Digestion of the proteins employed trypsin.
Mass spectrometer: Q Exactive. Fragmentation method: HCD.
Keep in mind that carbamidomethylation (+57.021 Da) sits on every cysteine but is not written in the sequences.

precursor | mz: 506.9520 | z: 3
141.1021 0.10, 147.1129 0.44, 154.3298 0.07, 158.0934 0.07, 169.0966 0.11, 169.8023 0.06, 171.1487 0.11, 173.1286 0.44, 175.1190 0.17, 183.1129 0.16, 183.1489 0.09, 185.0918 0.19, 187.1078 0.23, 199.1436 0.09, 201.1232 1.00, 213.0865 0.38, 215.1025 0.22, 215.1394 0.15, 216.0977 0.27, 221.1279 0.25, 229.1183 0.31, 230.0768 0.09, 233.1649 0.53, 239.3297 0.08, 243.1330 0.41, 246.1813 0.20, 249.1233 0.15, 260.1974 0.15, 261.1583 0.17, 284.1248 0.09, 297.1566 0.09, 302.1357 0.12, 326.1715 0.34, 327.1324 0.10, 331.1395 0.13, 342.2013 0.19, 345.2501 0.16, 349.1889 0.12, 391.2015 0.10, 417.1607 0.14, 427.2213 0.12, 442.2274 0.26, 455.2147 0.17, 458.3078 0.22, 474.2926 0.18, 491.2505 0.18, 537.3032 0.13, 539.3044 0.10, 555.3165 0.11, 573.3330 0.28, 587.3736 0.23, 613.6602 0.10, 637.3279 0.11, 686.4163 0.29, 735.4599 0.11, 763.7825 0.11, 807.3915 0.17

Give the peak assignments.
147.1129 is y1+, 173.1286 is y3++, 246.1813 is y2+, 326.1715 is int(PDL), 342.2013 is int(IEV), 345.2501 is y3+, 427.2213 is int(TPDL), 442.2274 is b4+, 455.2147 is int(PDLE), 474.2926 is y4+, 491.2505 is int(LETF), 537.3032 is b5-H2O+, 539.3044 is y9++, 555.3165 is b5+, 587.3736 is y5+, 637.3279 is b11++

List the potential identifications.
KTPDLETFIEVVK
Match confidence: 0.99

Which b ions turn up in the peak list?
b4, b5 and b11.

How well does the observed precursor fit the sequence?
m/z calculated: 506.9520. Resulting error: 0.0 ppm.

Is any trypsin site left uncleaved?
Count: 1. Location: after K1.